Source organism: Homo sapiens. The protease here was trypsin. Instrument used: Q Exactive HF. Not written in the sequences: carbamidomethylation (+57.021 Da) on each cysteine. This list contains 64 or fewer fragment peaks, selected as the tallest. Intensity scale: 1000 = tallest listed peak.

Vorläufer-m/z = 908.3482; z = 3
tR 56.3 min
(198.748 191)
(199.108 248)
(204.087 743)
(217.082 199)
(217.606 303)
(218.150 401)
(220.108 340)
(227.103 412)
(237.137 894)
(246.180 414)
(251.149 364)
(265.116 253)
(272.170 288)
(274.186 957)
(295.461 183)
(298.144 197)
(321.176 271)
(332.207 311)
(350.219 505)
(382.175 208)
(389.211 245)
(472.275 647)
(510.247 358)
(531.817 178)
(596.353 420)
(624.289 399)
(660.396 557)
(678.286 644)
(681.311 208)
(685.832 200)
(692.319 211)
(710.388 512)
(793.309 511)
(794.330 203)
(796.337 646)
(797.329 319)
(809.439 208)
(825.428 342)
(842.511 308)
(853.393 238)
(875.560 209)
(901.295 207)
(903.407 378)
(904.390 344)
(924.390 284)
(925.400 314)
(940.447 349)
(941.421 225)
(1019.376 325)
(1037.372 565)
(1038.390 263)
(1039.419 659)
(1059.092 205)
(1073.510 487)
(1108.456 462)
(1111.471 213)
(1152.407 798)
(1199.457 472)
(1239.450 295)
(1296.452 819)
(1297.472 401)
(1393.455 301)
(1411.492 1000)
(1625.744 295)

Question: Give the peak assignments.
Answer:
251.149,b2
274.186,y2
332.207,b3-H2O
350.219,b3
389.211,y3
510.247,b4
624.289,b5
678.286,y5
681.311,b6
793.309,y6
796.337,b7
924.390,b8
925.400,b8 isotope
1019.376,y8-H2O
1037.372,y8
1039.419,b9
1152.407,y9
1199.457,b10
1239.450,y10
1296.452,y11
1393.455,y12-H2O
1411.492,y12

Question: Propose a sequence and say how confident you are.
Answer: HLVCNGDQDCLDGSDEDDCEDVR - 99%

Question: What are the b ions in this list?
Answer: b2, b3, b4, b5, b6, b7, b8, b9 and b10.

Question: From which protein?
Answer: Complement component C8 alpha chain (C8A, P07357), residues 112 to 134.

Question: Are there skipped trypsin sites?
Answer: No site was missed.

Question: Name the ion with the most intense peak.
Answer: m/z 1411.492 is y12: the last 12 residues (DGSDEDDCEDVR), charge 1+.